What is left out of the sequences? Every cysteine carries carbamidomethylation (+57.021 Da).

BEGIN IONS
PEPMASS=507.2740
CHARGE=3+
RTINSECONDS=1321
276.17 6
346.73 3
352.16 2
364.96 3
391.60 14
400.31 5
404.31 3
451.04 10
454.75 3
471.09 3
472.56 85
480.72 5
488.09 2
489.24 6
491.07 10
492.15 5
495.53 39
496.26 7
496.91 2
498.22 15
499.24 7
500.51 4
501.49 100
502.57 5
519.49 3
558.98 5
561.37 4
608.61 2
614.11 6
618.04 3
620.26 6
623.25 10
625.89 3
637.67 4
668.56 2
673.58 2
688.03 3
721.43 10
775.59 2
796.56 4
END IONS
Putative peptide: KASIQLSATDTQTR [very high]
PTMs: none | Molecular formula: C62H110N20O24 | Observed mass: 1518.800 Da | Order not fixed by the main ion series: K1-Q5, L6-A8, D10-T11, T13-R14
Ions assigned: 276.17 (y2), 404.31 (y3), 620.26 (y5), 721.43 (y6), 496.91 (y9²⁺), 451.04 (b9²⁺), 558.98 (b11²⁺), 391.60 (b8-H2O²⁺ or b8-NH3²⁺), 623.25 (b12²⁺ or b6-H2O), 501.49 (parent-H2O³⁺)

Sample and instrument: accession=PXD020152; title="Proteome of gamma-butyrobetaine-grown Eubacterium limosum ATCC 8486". The sample material stems from Eubacterium limosum. Sample details: strain: ATCC 8486; genome: CP019962.1; material: cells; treatment: gamma-butyrobetaine as growth substrate; dose: 50 mM; medium: defined anaerobic low salt medium. Proteolysis was carried out with trypsin. Which instrument? Orbitrap Fusion. MS2 resolution: low (0.5 m/z tolerance).